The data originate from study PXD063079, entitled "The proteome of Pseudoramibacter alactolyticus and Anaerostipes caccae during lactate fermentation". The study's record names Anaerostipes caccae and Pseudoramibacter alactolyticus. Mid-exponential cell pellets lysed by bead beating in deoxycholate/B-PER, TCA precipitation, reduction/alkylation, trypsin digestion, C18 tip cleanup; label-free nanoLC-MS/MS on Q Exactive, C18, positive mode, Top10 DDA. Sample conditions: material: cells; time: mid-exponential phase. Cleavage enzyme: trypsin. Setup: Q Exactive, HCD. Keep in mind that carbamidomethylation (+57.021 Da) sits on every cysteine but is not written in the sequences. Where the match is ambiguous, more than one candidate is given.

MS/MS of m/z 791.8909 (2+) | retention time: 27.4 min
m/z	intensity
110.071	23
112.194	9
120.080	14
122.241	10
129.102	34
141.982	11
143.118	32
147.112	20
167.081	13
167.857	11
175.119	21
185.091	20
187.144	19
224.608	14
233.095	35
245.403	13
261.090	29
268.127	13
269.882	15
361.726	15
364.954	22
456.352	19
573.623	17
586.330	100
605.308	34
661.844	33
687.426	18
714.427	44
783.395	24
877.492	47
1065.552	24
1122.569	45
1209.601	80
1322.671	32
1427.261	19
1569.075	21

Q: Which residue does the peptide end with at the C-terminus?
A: Residue: arginine (R).

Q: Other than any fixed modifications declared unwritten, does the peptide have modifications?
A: No modification to report.

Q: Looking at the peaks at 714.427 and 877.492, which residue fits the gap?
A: Here the gap is 163.065, a match for tyrosine (Y) with its residue mass of 163.063.

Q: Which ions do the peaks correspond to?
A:
175.119: y1 +R
586.330: y5
714.427: y6 +K
877.492: y7 +Y
1065.552: y9 +GM
1122.569: y10 +G
1209.601: y11 +S
605.308: y11 2+
1322.671: y12 +L
661.844: y12 2+
261.090: b2 +EM
233.095: a2
167.081: PS-H2O internal
185.091: PS internal

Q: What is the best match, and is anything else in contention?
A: EMLSGGMYKPSLNR
Match confidence: 99%